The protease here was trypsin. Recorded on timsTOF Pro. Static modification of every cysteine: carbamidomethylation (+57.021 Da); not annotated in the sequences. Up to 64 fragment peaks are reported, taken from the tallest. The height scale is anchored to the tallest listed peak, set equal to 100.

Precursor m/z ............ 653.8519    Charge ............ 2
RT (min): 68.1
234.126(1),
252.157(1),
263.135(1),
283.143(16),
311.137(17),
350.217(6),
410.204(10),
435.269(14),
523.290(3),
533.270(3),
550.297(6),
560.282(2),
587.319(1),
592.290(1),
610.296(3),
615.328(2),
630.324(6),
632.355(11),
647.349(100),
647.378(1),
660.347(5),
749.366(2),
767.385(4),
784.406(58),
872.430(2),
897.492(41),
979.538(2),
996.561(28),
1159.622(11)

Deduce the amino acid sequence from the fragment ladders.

The precursor is at m/z 653.8519, its charge is 2+, and its neutral mass is 1305.689 Da.

y fragments, read from the C-terminus, starting with one water and one proton (19.018):
y ion 435.269: +416.251 = an open gap
y ion 550.297: +115.028 = D
y ion 647.349: +97.052 = P
y ion 784.406: +137.057 = H
y ion 897.492: +113.086 = L/I
y ion 996.561: +99.069 = V
y ion 1159.622: +163.061 = Y
Between the last y ion and the whole peptide (MH+): 147.07 = F

b ladder, read from the N-terminal end, beginning with a proton (1.007):
b2 311.137: +310.130 = a gap that could be F + Y
b3 410.204: +99.067 = V
b4 523.290: +113.086 = L/I
b5 660.347: +137.057 = H
b7 872.430: +212.083 = a gap that could be D + P
(MH+ - H2O) less the final b ion: 416.26 = an open gap

What the steps support is FYVLHPD(416.251 Da); they leave the rest open. Leu and Ile weigh the same, so both are written L.

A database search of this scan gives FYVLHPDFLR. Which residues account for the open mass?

FLR weighs 416.254, for the gap of 416.251.
Whole peptide: calculated 1305.687 Da, measured 1305.689.

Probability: 99%
Ions assigned:
y3: 435.269
y4: 550.297
y5: 647.349
y6: 784.406
y7: 897.492
y8: 996.561
y9: 1159.622
b2: 311.137
b3: 410.204
b4: 523.290
b5: 660.347
b7: 872.430
y4-NH3: 533.270
y5-NH3: 630.324
y6-NH3: 767.385
y8-NH3: 979.538
a2: 283.143
a5: 632.355
internal VLH: 350.217